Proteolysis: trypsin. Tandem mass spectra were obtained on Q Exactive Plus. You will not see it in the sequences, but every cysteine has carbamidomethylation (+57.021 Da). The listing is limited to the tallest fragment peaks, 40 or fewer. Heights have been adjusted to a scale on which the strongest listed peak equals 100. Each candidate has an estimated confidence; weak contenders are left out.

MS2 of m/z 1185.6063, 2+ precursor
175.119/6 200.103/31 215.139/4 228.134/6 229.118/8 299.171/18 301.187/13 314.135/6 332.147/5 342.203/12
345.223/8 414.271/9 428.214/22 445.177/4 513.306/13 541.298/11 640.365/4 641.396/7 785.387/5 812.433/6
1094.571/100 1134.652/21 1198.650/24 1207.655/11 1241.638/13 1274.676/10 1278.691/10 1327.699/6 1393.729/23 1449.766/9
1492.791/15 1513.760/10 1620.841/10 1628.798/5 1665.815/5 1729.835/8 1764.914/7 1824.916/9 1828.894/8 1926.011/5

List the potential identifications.
TETITGFQVDAIPANGQNPIQR
Assignment confidence: confident

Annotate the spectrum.
y1 175.119, int. TI 215.139, int. QV 228.134, b3-H2O 314.135, b3 332.147, y4 513.306, y7 812.433, y10 1094.571, y11 1207.655, y12 1278.691, y13 1393.729, y14 1492.791, y15 1620.841, y17 1824.916, y18 1926.011

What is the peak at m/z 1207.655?
For m/z 1207.655, the assignment is y11: the last 11 residues (IPANGQNPIQR), charge 1+.

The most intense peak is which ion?
Ion y10 is the peak at m/z 1094.571: the last 10 residues (PANGQNPIQR), charge 1+.

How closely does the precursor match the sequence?
Error in ppm: +0.2 (calculated m/z 1185.6060).

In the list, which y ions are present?
y1, y4, y7, y10, y11, y12, y13, y14, y15, y17 and y18.